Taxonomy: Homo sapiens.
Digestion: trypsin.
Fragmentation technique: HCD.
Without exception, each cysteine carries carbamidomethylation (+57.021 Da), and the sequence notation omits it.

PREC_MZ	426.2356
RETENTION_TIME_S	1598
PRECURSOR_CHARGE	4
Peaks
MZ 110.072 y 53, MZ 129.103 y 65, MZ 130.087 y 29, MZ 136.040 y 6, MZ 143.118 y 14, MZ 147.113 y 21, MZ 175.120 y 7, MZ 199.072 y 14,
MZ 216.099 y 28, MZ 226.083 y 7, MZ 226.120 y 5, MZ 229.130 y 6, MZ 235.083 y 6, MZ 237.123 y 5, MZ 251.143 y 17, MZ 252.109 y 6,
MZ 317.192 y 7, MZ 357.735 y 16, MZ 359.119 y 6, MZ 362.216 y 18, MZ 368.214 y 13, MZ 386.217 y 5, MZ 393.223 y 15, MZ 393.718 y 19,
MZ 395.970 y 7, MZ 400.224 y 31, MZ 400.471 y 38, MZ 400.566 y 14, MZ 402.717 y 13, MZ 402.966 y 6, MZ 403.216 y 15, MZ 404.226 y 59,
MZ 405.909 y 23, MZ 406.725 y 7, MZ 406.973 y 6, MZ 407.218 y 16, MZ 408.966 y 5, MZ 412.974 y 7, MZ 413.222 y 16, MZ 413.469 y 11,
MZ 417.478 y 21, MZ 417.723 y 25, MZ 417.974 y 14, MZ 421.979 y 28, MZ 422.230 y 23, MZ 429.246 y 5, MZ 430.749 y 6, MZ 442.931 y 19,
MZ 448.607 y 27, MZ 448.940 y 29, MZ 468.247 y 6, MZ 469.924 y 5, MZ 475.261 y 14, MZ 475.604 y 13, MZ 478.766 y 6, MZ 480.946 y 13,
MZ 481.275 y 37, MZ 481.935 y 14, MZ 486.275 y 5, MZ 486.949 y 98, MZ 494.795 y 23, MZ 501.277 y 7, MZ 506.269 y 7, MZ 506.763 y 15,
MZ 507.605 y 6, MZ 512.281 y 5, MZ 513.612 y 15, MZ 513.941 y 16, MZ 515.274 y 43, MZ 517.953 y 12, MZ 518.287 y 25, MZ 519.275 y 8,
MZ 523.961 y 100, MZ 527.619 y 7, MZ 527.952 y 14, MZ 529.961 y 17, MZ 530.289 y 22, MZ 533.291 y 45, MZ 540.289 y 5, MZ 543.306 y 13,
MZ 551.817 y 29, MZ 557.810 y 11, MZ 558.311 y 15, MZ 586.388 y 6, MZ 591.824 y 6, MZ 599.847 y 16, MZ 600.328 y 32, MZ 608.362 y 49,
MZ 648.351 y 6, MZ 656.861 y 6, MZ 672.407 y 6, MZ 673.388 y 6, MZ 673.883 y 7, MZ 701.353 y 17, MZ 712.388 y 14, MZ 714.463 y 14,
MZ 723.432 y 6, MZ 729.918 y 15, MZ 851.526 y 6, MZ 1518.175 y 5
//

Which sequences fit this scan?
NEDKLNHHQRIGLK (high, 99%)

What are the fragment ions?
immonium H 110.07 | y1-H2O 129.10 | y1-NH3 130.09 | y1 147.11 | a2 216.10 | b2-H2O 226.08 | y6^2 357.74 | b3 359.12 | y9^3 368.21 | y10^3 405.91 | precursor-NH3^4 421.98 | HQR internal 422.23 | y11^3 448.61 | y11^3 M+1 448.94 | y12^3 486.95 | y8^2 494.80 | b13^3 519.28 | y13^3 529.96 | y9-NH3^2 543.31 | y9^2 551.82 | y10-NH3^2 599.85 | y10^2 608.36 | y11^2 672.41 | y6 714.46 | y12^2 729.92 | y7 851.53

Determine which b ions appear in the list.
b3 and b13.

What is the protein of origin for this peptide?
DNA polymerase beta (POLB, P06746), residues 128 to 141.

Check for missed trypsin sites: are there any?
2 missed, following K4 and R10.

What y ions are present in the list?
y1, y6, y7, y8, y9, y10, y11, y12 and y13.